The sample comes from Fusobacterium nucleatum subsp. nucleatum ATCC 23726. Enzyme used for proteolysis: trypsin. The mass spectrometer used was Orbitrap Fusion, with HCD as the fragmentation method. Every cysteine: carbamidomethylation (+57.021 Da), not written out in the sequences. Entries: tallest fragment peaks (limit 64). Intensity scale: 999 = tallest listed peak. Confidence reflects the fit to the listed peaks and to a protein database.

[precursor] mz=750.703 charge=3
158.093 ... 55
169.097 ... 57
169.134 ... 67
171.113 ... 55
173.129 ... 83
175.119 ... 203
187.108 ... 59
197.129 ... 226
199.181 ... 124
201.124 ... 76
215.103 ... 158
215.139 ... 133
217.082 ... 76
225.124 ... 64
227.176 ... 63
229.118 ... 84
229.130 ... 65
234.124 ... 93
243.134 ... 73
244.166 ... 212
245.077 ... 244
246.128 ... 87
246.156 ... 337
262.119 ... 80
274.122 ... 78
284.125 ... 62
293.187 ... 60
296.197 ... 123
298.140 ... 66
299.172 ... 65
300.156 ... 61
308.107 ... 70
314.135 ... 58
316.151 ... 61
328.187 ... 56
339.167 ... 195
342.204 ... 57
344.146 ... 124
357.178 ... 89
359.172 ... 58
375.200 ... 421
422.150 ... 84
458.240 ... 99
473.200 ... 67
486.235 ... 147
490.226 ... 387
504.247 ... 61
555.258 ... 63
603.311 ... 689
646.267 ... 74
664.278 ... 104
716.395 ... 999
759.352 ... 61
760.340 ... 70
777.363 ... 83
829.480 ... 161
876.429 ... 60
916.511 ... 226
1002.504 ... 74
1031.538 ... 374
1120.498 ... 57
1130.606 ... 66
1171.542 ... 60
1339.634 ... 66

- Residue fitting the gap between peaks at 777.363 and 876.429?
  It works out to 99.066, which fits valine (V) (residue mass 99.068).

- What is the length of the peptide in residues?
  The peptide is 19 residues long.

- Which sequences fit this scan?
  ELNFCIVDEVDSILIDEAR (confidence 0.99)

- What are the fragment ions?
  y(1) at 175.119 | y(2) at 246.156 | y(3) at 375.200 | y(4) at 490.226 | y(5) at 603.311 | y(6) at 716.395 | y(7) at 829.480 | y(8) at 916.511 | y(9) at 1031.538 | y(10) at 1130.606 | b(2) at 243.134 | b(3) at 357.178 | b(4) at 504.247 | b(5) at 664.278 | b(6) at 777.363 | b(7) at 876.429 | b(9) at 1120.498 | y(1)-NH3 at 158.093 | y(2)-NH3 at 229.130 | y(4)-NH3 at 473.200 | b(2)-H2O at 225.124 | b(3)-H2O at 339.167 | b(4)-H2O at 486.235 | b(5)-H2O at 646.267 | b(6)-H2O at 759.352 | b(6)-NH3 at 760.340 | a(2) at 215.139 | int SI-CO at 173.129 | int VD-CO at 187.108 | int IL-CO at 199.181 | int SI at 201.124 | int VD at 215.103 | int DE-CO at 217.082 | int IL at 227.176 | int EV at 229.118 | int NF-CO at 234.124 | int DE at 245.077 | int CI-CO at 246.128 | int NF at 262.119 | int CI at 274.122 | int DSI-H2O at 298.140 | int FC at 308.107 | int DSI at 316.151 | int IVD at 328.187 | int LID at 342.204 | int VDE at 344.146 | int NFC at 422.150

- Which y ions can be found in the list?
  y1, y2, y3, y4, y5, y6, y7, y8, y9 and y10.

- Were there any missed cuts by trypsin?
  The peptide contains none.

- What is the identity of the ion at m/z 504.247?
  m/z 504.247 is labelled b(4), which refers to the first 4 residues (ELNF), charge 1+.